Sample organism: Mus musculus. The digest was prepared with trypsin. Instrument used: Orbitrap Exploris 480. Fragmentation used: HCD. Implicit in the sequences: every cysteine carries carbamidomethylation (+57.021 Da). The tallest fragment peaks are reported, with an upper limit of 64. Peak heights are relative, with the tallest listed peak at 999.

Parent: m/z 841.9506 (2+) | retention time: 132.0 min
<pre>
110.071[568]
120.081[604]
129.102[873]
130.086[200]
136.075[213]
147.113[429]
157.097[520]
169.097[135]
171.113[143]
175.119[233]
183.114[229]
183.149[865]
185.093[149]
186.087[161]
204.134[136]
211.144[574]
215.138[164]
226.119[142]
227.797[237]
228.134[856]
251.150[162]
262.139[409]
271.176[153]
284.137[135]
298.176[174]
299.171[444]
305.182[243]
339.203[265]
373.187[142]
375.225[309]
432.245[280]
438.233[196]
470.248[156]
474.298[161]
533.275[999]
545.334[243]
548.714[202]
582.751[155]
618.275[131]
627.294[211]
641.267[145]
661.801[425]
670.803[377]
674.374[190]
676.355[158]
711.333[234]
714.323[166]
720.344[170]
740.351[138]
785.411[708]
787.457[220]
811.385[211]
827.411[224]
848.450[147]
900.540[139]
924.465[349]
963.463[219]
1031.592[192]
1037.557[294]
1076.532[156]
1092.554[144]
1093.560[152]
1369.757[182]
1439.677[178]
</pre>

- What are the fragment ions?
  - y1+ +K, 147.113
- y2+ +G, 204.134
- y3+ +T, 305.182
- y5+ +PM, 533.275
- y14++, 785.411
- b2+ +IP, 211.144
- b8+, 924.465
- b9+ +L, 1037.557
- y1-H2O+, 129.102
- y1-NH3+, 130.086
- a2+, 183.149
- int. PWMEVA, 714.323

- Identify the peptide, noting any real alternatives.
  IPPWMEVALIPMTGK
Confidence in the match: very strong
Close rivals: none